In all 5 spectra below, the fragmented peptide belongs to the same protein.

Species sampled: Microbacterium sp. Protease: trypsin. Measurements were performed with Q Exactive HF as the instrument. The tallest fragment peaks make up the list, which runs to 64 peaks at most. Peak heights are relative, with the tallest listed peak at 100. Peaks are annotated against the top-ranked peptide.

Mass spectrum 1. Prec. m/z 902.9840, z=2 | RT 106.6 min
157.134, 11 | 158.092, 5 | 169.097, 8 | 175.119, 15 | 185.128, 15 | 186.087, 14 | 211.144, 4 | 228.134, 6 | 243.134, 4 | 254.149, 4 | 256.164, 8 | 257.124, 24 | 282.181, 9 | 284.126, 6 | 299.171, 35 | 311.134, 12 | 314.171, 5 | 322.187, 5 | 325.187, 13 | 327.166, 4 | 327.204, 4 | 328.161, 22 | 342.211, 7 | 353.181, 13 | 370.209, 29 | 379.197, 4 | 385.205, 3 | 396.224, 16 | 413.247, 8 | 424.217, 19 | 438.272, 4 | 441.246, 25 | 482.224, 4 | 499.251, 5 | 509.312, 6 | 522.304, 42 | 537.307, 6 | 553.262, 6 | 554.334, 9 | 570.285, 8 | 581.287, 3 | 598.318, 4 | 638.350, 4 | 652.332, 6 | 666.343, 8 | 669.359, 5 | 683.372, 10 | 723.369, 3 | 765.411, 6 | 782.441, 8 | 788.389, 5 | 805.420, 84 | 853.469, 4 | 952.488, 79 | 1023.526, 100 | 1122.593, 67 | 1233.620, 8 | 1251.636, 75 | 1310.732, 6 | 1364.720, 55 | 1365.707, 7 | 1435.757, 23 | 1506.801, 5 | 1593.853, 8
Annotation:
1023.526  y9
805.420  y7
952.488  y8
1251.636  y11
1122.593  y10
1364.720  y12
522.304  y4
299.171  b3
370.209  b4
441.246  b5
257.124  internal NAA
1435.757  y13
424.217  b5-NH3
185.128  b2
175.119  y1
186.087  internal NA
353.181  b4-NH3
157.134  a2
683.372  b7
554.334  b6
666.343  b7-NH3
413.247  a5
1233.620  y11-H2O
782.441  b8
169.097  internal PA
256.164  internal AAL
342.211  a4
228.134  internal LN
284.126  internal PAD
537.307  b6-NH3
765.411  b8-NH3
322.187  y2
788.389  y7-NH3
1506.801  y14
158.092  y1-NH3
314.171  internal ALE
243.134  internal LE
385.205  internal AALE
Suggested sequence: ALNAALEVAFPADSIFR 99%

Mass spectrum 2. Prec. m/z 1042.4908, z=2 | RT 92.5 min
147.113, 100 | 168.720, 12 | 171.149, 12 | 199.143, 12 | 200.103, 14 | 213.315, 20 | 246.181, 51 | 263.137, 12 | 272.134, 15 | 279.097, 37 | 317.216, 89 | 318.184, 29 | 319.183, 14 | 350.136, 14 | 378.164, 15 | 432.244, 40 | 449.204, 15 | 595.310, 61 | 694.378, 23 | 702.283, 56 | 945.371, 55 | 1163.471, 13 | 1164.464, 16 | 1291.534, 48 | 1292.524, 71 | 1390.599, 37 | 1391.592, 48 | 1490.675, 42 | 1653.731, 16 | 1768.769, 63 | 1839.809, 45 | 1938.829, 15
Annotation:
147.113  y1
317.216  y3
595.310  y5
702.283  b5
945.371  b7
246.181  y2
1291.534  b10
1391.592  b11+i
432.244  y4
1390.599  b11
279.097  internal YD
694.378  y6
272.134  b2
449.204  internal VYDA
378.164  internal VYD
350.136  internal YDA
200.103  internal AQ
1163.471  b9
199.143  internal VV
263.137  internal VY
171.149  internal VV-CO
Suggested sequence: RDWEDQDFAQVVYDAVK 99%

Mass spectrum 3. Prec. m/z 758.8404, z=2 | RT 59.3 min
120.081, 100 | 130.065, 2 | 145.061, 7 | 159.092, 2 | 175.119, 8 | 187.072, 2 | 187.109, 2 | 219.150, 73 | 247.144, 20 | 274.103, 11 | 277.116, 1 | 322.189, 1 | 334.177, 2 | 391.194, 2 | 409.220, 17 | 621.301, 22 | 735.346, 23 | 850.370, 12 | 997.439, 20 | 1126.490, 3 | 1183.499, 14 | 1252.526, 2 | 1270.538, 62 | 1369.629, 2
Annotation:
120.081  F immonium
219.150  a2
1270.538  y11
735.346  y6
621.301  y5
247.144  b2
997.439  y8
409.220  y3
1183.499  y10
850.370  y7
274.103  internal SGE
175.119  y1
145.061  internal SG
1126.490  y9
391.194  b4
187.109  internal VS
187.072  internal GE
334.177  b3
1252.526  y11-H2O
322.189  y2
277.116  internal EF
Suggested sequence: FVSGEFDNPDSFR 99%

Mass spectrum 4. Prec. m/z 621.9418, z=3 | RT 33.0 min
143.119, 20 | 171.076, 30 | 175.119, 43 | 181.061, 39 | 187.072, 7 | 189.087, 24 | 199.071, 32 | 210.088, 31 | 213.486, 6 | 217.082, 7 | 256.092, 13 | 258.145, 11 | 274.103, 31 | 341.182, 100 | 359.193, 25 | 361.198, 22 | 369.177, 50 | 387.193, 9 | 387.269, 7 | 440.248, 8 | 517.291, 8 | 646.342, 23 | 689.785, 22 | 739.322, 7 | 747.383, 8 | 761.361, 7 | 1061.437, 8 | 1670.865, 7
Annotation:
369.177  b4-H2O
175.119  y1
199.071  b2-H2O
274.103  b3
189.087  a2
646.342  y4
689.785  y11²⁺
361.198  y2
256.092  b3-H2O
258.145  internal SGL
1061.437  y8-NH3
187.072  internal GE
217.082  b2
761.361  y5
739.322  y12²⁺
Suggested sequence: ESGLVGENSDDDERWR 99%

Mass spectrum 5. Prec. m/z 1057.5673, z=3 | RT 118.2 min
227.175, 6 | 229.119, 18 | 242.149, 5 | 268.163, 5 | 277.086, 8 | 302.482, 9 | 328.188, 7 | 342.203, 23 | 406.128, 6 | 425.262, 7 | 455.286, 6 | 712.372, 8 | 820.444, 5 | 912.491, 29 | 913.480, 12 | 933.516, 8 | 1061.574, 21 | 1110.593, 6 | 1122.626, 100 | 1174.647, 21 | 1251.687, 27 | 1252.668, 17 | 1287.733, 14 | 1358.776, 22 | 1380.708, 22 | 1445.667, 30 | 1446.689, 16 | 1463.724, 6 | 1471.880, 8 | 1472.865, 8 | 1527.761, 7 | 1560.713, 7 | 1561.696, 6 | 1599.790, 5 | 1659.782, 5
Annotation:
1122.626  y10
912.491  y8
1251.687  y11
1358.776  b12
1380.708  y12
1061.574  b9
1174.647  b10
1287.733  b11
277.086  internal M(ox)E
933.516  b8
1471.880  b13
712.372  y6
1527.761  y13
328.188  b3
425.262  y3
406.128  internal M(ox)EE
1110.593  y20-H2O²⁺
227.175  internal LL
820.444  b7
242.149  internal IQ
Suggested sequence: DVIQNHLLQLLALTAM(ox)EEPISLSAEHLR 98%

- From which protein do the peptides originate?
  Glucose-6-phosphate dehydrogenase (zwf, A0ACD4BAP3, Microbacterium maritypicum).

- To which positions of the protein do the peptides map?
  RDWEDQDFAQVVYDAVK (68-84), FVSGEFDNPDSFR (105-117), ESGLVGENSDDDERWR (156-171), ALNAALEVAFPADSIFR (188-204), DVIQNHLLQLLALTAMEEPISLSAEHLR (264-291).

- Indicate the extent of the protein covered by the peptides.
  Sequence coverage: 91/516 residues, 18%.